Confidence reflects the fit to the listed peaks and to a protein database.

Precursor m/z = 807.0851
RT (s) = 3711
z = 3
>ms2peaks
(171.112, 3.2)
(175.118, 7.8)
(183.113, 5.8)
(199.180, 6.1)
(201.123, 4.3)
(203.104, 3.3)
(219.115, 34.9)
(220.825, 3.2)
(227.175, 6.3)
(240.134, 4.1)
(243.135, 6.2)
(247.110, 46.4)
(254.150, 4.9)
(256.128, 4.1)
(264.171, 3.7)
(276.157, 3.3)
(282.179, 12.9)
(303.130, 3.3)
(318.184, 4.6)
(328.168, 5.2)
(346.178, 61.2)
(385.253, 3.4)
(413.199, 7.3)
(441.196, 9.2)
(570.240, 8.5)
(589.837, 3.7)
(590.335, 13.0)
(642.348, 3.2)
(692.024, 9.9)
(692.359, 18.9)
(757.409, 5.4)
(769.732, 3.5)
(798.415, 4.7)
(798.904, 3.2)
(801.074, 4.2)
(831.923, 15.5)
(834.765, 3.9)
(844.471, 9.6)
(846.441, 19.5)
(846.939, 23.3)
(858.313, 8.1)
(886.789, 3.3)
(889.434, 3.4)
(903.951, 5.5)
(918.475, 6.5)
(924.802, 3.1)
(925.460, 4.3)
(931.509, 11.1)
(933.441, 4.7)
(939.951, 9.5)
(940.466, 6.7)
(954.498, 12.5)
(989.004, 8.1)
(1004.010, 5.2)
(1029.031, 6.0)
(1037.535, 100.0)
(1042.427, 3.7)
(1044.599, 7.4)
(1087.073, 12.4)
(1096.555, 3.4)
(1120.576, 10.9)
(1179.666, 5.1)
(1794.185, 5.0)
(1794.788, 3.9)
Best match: M[+15.9949]VVPGLDGAQIPRDPSQQELPR
Confidence: 0.90
Other candidates: none found
Formula: C103H171N31O34S | Calculated mass: 2418.2325 Da | Intensity explained: 65% | Backbone bonds with an ion: 9 of 21 | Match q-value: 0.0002 | Order not fixed by the main ion series: M1-V2, G5-L6, G8-D14, P15-Q17, Q18-E19, L20-P21
Ions assigned:
- 171.112: internal-GL
- 175.118: y1
- 183.113: b2-CH4SO
- 219.115: a2
- 243.135: internal-EL
- 247.110: b2
- 254.150: internal-VPG
- 282.179: b3-CH4SO
- 318.184: a3
- 328.168: b3-H2O
- 346.178: b3
- 385.253: y3
- 642.348: y5
- 692.024: y19+++
- 692.359: y19+++ isotope
- 801.074: parent-H2O+++
- 846.441: y15++
- 846.939: y15++ isotope
- 889.434: b17++
- 903.951: y16++
- 954.498: y8
- 989.004: y18++
- 1029.031: y19-NH3++
- 1037.535: y19++
- 1087.073: y20++

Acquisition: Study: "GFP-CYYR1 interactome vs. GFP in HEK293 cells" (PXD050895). Sample species: Homo sapiens. Conditions of this sample: strain: HEK293; material: cell lysate; extract: GFP-Trap affinity pull-down. Cleavage enzyme: trypsin. MS instrument: Q Exactive HF-X | fragmentation: HCD.